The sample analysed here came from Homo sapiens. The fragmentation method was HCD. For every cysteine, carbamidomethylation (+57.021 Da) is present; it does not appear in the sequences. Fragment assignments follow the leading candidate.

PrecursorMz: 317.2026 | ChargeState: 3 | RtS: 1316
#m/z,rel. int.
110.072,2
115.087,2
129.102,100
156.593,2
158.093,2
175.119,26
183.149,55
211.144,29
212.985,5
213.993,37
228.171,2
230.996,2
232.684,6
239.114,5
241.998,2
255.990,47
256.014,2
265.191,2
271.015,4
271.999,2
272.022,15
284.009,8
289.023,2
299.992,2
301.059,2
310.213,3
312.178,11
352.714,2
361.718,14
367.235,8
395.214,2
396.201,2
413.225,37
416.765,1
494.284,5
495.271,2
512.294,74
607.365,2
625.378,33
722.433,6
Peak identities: 512.294 [y4+], 413.225 [y3+], 625.378 [y5+], 211.144 [b2-NH3+], 175.119 [y1+], 361.718 [y6++], 312.178 [y2+], 722.433 [y6+], 494.284 [y4-H2O+], 239.114 [TH internal], 310.213 [PLV internal], 228.171 [b2+], 352.714 [y6-H2O++], 395.214 [y3-H2O+], 607.365 [y5-H2O+], 156.593 [y2++], 396.201 [y3-NH3+], 110.072 [H immonium], 158.093 [y1-NH3+], 495.271 [y4-NH3+], 416.765 [y7-H2O++]
Best match: VKPLVTHR - 99%
Theoretical neutral mass: 948.5869 Da
Error: -1.0 ppm
Backbone bonds with an ion: 6 of 7
Protein: Sorbitol dehydrogenase (SORD, Q00796)
Protein positions: 318-325
Taxon: Homo sapiens
Residues the ladder does not order: V1-K2